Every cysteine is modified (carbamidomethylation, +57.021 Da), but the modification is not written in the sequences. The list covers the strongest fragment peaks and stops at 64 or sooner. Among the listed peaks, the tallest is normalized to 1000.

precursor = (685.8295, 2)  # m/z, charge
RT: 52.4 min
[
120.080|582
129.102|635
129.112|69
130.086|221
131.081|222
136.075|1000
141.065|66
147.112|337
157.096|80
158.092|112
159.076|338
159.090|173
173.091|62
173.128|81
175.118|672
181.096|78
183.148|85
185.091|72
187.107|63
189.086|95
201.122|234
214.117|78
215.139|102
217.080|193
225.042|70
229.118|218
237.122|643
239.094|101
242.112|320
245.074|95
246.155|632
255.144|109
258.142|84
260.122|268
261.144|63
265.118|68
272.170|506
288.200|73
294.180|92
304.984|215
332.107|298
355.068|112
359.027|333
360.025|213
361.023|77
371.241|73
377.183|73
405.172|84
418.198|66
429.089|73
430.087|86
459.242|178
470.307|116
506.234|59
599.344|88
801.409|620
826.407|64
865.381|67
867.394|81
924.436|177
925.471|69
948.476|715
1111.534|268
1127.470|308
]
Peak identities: imm F 120.080, imm R 129.112, a2 131.081, imm Y 136.075, b2-H2O 141.065, y1-NH3 158.092, b2 159.076, int. AT 173.091, y1 175.118, int. SE-CO 189.086, int. EV-CO 201.122, int. SE 217.080, int. EV 229.118, int. TY-CO 237.122, b3-H2O 242.112, y2-NH3 255.144, b3 260.122, int. TY 265.118, y2 272.170, int. DSE 332.107, y3 371.241, b4-H2O 405.172, y4 470.307, y5 599.344, y7 801.409, y8 948.476, y9 1111.534
ID: SATYFDSEVVPR
Posterior probability: 0.99
Not ruled out: nothing close
PTMs: none
Formula: C61H91N15O21
Calculated mass: 1369.6514 Da
Share of listed intensity explained: 60%
Species: Mus musculus
Residues whose order the peaks leave open: S1-A2, D6-S7

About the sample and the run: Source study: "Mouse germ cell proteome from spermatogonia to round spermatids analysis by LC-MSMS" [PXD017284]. Sample from Mus musculus. Experimental condition: material: male germ cells; fraction: fraction 1. Cleavage enzyme: trypsin. Peptides were fragmented with HCD and the spectra were recorded on Q Exactive HF.